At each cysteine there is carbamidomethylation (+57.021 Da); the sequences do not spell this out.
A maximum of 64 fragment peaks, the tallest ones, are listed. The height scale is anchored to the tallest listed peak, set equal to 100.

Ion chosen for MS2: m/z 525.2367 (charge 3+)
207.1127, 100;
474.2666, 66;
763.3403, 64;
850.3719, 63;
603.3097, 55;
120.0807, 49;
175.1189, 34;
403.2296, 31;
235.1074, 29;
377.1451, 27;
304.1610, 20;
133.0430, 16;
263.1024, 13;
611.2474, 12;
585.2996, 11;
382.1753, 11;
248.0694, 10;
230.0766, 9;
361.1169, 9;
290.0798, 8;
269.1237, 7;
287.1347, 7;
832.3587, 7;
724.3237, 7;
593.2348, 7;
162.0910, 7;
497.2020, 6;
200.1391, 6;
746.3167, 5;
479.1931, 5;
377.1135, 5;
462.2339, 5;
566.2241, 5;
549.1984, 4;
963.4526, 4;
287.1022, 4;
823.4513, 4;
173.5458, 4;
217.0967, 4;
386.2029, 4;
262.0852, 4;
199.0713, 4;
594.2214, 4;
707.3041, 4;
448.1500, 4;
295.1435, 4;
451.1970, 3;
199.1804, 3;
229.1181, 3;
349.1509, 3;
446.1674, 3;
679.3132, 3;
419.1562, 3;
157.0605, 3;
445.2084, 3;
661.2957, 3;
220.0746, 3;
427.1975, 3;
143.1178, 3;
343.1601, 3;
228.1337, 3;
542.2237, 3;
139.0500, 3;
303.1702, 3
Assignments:
mz,ion
175.1189,y1 +R
304.1610,y2 +E
403.2296,y3 +V
474.2666,y4 +A
603.3097,y5 +E
763.3403,y6 +C
850.3719,y7 +S
963.4526,y8 +I
235.1074,b2 +SF
382.1753,b3 +F
497.2020,b4 +D
611.2474,b5 +N
724.3237,b6 +I
287.1347,y2-NH3
386.2029,y3-NH3
585.2996,y5-H2O
746.3167,y6-NH3
832.3587,y7-H2O
661.2957,y11-H2O++
217.0967,b2-H2O
479.1931,b4-H2O
593.2348,b5-H2O
594.2214,b5-NH3
707.3041,b6-NH3
207.1127,a2
200.1391,int NI-CO
220.0746,int SC-CO
228.1337,int NI
229.1181,int VE
230.0766,int DN
248.0694,int SC
262.0852,int CE-CO
263.1024,int FD
290.0798,int CE
295.1435,int FF
343.1601,int DNI
361.1169,int CEA
377.1135,int SCE
377.1451,int FDN
448.1500,int SCEA
120.0807,imm(F)
133.0430,imm(C(cam))
Best match: SFFDNISCEAVER
Assignment confidence: 99%
Other contenders: none
Mods: only the fixed ones; Chemical formula: C67H100N18O24S; Precursor mass error: +0.3 ppm; Bonds covered: 11 of 12

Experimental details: Cleaved with trypsin. The measurements were made on Orbitrap Fusion.